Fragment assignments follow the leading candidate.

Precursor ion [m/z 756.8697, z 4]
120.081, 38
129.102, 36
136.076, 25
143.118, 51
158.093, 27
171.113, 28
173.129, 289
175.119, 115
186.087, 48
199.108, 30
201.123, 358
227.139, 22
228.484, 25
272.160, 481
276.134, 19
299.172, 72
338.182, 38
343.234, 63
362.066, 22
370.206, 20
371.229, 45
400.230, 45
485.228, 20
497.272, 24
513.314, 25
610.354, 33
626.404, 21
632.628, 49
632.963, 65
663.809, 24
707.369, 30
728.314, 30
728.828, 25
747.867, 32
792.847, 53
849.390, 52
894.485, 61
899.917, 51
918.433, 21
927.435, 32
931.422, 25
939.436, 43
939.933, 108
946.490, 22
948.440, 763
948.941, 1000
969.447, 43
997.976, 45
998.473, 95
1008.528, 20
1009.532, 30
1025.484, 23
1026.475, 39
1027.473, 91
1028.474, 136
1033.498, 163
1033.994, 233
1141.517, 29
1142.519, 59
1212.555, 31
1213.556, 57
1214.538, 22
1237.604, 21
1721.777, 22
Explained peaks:
175.12 → y1+ +R
400.23 → y3+ +PQ
513.31 → y4+ +L
626.40 → y5+ +L
894.49 → y15++
158.09 → y1-NH3+
927.44 → b17-H2O++
120.08 → immonium F
First choice: CAMCDTVFTHKPLLSSHFDQHLLPQR, probability 0.60

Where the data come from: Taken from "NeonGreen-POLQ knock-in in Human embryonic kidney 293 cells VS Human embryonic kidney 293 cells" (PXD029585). The sample material stems from Homo sapiens. Proteolysis: trypsin. Spectra were recorded on Orbitrap Exploris 480 using HCD fragmentation.